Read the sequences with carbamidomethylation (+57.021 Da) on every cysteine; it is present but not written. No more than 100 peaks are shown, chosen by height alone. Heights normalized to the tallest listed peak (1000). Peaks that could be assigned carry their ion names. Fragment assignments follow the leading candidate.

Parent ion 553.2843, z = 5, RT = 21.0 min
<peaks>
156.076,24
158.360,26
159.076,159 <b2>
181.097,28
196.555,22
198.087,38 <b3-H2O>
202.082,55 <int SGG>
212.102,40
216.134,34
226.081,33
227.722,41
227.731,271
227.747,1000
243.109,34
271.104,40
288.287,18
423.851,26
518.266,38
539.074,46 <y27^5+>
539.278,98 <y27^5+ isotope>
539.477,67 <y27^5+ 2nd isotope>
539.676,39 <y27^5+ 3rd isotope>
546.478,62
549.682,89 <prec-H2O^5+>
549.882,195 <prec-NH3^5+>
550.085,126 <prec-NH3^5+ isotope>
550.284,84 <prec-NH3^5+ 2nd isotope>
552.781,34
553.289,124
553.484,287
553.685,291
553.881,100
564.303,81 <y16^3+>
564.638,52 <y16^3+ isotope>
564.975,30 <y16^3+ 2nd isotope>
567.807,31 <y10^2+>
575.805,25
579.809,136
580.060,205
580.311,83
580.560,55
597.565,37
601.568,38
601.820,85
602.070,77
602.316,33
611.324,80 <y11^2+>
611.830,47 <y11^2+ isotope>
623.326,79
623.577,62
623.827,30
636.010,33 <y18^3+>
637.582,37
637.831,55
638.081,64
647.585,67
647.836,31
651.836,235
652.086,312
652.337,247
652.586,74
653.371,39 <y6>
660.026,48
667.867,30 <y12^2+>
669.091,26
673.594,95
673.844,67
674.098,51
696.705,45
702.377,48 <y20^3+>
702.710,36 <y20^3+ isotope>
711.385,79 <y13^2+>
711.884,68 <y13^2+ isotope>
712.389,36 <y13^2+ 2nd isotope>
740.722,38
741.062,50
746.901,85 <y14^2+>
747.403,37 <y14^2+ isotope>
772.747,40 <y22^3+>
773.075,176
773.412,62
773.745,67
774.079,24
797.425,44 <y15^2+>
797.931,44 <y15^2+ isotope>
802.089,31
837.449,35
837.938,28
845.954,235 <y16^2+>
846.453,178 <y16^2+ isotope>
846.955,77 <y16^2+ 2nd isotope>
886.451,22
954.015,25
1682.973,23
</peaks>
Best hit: ASGGSSPNQASKPTASLSSHTRPPVQGR
Assignment confidence: probable, 90%
Mods: none
Elemental formula: C113H188N40O41
Calculated mass: 2761.3856 Da
Cleavages seen: 13 of 27
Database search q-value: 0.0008
Precursor neutral mass: 2761.385 Da

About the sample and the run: The enzyme used for digestion was trypsin. The data were collected using HCD fragmentation.